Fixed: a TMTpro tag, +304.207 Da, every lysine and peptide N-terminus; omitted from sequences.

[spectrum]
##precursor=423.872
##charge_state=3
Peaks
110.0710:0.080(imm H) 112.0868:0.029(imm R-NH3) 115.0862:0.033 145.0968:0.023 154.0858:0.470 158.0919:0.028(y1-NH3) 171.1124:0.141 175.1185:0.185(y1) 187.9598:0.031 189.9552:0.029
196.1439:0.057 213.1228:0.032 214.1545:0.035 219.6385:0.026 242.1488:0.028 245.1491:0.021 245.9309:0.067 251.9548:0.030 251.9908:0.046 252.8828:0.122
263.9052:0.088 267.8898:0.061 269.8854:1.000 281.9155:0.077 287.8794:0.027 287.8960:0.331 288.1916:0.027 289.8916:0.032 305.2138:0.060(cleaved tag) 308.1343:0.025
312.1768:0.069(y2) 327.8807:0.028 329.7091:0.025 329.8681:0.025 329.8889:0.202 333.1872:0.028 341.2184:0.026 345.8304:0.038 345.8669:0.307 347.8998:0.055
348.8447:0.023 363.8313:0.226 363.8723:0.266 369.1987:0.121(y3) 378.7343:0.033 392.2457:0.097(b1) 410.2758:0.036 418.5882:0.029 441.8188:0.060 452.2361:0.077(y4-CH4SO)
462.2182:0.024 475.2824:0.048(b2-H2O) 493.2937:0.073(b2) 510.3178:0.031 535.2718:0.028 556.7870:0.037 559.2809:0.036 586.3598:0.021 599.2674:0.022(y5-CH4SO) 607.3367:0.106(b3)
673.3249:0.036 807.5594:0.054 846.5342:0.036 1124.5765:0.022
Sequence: STNM[Oxidation]M[Oxidation]GHR
Certainty: probable, 90%
Not ruled out: none close
Calculated mass: 1268.5926 Da
Neutral mass: 1268.594 Da
Residues whose order the peaks leave open: none

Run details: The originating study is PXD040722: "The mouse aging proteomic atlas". The sample material stems from Mus musculus. Experimental condition: strain: C57BL/6J; genotype: wild type; mixed in run: ages 6, 15, 24 and 30 months. Proteolysis: trypsin. Spectrometer: Orbitrap Fusion Lumos.